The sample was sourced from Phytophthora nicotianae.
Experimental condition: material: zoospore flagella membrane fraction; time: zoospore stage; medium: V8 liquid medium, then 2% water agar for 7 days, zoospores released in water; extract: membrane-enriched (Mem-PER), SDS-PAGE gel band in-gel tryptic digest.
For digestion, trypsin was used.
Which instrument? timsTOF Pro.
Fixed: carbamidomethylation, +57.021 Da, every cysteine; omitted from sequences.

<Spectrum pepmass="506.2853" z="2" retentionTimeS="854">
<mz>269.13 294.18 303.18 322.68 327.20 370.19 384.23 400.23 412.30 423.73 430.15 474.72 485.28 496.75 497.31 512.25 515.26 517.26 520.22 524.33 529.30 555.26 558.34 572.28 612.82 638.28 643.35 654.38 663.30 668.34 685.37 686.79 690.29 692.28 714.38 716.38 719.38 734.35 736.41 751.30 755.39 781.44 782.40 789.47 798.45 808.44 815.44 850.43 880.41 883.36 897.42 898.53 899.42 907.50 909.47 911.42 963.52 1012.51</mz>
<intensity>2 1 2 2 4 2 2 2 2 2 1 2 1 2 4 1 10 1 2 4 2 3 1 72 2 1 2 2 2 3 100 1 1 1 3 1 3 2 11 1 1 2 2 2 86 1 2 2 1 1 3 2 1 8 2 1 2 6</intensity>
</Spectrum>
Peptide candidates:
1. NVIIGPDQR (0.99)
PTMs: none
Molecular formula: C43H74N14O14
Theoretical neutral mass: 1010.5509 Da
Matched intensity: 73%
Bond coverage: 5 of 8
Precursor neutral mass: 1010.556 Da
Residues whose order the peaks leave open: N1-V2, P6-D7, Q8-R9
Peak assignments: 303.18 = y2, 327.20 = b3, 497.31 = b5, 515.26 = y4, 555.26 = y5-NH3, 572.28 = y5, 668.34 = y6-NH3, 685.37 = y6, 798.45 = y7